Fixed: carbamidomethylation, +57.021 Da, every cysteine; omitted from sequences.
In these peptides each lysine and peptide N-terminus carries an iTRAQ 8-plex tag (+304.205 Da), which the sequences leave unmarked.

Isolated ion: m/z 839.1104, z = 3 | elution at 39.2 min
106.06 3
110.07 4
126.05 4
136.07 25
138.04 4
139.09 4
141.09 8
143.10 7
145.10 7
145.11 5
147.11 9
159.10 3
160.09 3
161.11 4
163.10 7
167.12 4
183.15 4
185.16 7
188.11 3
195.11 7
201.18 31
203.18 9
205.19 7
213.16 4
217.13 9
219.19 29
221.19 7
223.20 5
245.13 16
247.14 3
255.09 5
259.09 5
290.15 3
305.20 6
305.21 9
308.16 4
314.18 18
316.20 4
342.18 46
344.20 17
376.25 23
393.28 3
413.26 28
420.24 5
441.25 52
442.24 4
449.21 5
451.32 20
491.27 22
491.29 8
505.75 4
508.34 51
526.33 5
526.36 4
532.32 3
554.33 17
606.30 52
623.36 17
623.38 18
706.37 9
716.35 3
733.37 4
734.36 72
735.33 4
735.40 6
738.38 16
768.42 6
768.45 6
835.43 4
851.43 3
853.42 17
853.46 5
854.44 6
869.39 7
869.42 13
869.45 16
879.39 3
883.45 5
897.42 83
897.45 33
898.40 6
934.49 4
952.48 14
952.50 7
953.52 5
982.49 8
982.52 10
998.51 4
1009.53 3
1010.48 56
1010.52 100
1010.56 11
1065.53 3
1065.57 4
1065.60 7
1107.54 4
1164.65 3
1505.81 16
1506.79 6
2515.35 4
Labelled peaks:
b6 1010.52
b5 897.42
b4 734.36
internal PPFV 441.25
b3 606.30
y2 508.34
immonium Y 136.07
b1 376.25
b2 491.27
y1 451.32
y3 623.36
y5 853.42
internal PPFVI 554.33
internal PFV 344.20
y4 738.38
y11 1505.81
y6 952.48
a4 706.37
internal VI-CO 185.16
internal PP 195.11
y7 1065.57
internal PP-CO 167.12
internal VI 213.16
y6-H2O 934.49
b7 1107.54
y5-H2O 835.43
b4-H2O 716.35
y8 1164.65
internal FV 247.14
b5-H2O 879.39
Sequence: AN(+0.98)DQYLPPFVIVDDN(+0.98)GK
Estimated confidence: firm
Molecular formula: C100[13C]14H175N25[15N]2O36
Calculated monoisotopic mass: 2514.3103 Da
Mass error: -0.4 ppm
Bond coverage: 15 of 16
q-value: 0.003
Precursor neutral mass: 2514.309 Da
Stretches of unproven order: P8-F9

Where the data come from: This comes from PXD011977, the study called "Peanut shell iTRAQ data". The specimen is from Arachis hypogaea. Digestion was done with trypsin. Acquisition was done on TripleTOF 5600.